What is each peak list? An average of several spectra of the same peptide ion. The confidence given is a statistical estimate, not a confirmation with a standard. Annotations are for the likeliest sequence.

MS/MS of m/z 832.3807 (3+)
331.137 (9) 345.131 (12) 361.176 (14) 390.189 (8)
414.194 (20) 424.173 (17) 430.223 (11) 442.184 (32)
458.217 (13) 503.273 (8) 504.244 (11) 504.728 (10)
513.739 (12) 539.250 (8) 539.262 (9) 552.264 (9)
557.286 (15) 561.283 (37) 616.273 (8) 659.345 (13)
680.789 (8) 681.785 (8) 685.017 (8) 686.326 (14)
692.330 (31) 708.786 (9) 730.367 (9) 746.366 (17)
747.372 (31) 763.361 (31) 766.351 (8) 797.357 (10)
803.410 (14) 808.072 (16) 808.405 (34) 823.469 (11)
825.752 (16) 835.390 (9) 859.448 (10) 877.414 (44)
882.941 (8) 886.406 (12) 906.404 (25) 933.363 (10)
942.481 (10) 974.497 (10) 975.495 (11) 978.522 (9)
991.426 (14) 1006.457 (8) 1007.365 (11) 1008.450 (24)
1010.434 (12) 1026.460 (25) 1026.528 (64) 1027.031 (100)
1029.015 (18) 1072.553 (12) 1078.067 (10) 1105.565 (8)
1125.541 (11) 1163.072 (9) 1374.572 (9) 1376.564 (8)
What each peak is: 877.414 -> y8, 561.283 -> y5, 763.361 -> y7, 692.330 -> y6, 1008.450 -> y9, 557.286 -> b6, 991.426 -> y9-NH3, 686.326 -> b7, 361.176 -> y3, 458.217 -> b5, 886.406 -> b9, 345.131 -> b4, 1010.434 -> y18-H2O++, 430.223 -> a5, 797.357 -> b8-H2O, 504.728 -> y9++, 552.264 -> y10-H2O++, 539.262 -> b6-H2O, 1374.572 -> b13, 681.785 -> y12-NH3++
Candidates, best first:
1. ATDGIVEEATEEELMNAMSLADR (0.99)
Mods: none
Elemental formula: C101H167N27O42S2
Theoretical neutral mass: 2494.1203 Da
Intensity explained: 32%
Bond coverage: 12 of 22
Residues whose order the peaks leave open: A1-G4, E8-A9, T10-E13, S19-L20, A21-R23

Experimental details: Organism of origin: Zea mays. Which fragmentation method? CID.